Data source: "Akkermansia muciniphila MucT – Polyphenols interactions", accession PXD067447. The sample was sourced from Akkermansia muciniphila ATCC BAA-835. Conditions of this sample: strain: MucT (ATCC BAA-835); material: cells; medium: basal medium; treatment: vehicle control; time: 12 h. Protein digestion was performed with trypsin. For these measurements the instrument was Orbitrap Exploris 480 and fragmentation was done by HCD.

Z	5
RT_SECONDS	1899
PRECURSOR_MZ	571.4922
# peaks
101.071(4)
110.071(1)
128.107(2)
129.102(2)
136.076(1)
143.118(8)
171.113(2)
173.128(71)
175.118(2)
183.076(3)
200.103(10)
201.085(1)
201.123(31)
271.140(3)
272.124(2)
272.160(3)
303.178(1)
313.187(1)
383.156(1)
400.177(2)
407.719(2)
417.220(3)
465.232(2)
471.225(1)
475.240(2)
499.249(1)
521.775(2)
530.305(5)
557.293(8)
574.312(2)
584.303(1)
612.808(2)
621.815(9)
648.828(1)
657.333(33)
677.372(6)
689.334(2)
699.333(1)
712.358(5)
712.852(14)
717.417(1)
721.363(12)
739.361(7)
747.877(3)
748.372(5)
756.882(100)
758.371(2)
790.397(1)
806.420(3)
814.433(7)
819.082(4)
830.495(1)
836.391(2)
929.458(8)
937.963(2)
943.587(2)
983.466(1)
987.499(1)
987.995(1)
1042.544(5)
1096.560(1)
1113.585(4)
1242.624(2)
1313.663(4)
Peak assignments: 110.071 [imm H], 136.076 [imm Y], 143.118 [a2], 171.113 [b2], 175.118 [y1], 557.293 [y4-NH3], 574.312 [y4], 689.334 [y5], 819.082 [y21^3+], 929.458 [y15-NH3^2+], 937.963 [y15^2+], 987.499 [y16^2+], 987.995 [y16^2+ M+1]
Proposed sequence: GIDISGVTHVINYRVPENAEDYVHR
Chance of being right: 90%
Molecular formula: C125H193N37O40
Theoretical neutral mass: 2852.4206 Da
Intensity explained: 10%
Bond coverage: 7 of 24
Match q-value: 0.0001
Precursor neutral mass: 2852.425 Da
Order taken from the database: G1-I2, D3-I4, S5-H9, I11-E20, Y22-H24
Another precursor seems to contribute: TVAQAEALDHFLNQR (3+), giving 201.123 [b2], 272.160 [b3], 303.178 [y2], 417.220 [y3], 530.305 [y4], 677.372 [y5], 814.433 [y6], 1042.544 [y8], 1113.585 [y9], 1242.624 [y10], 1313.663 [y11]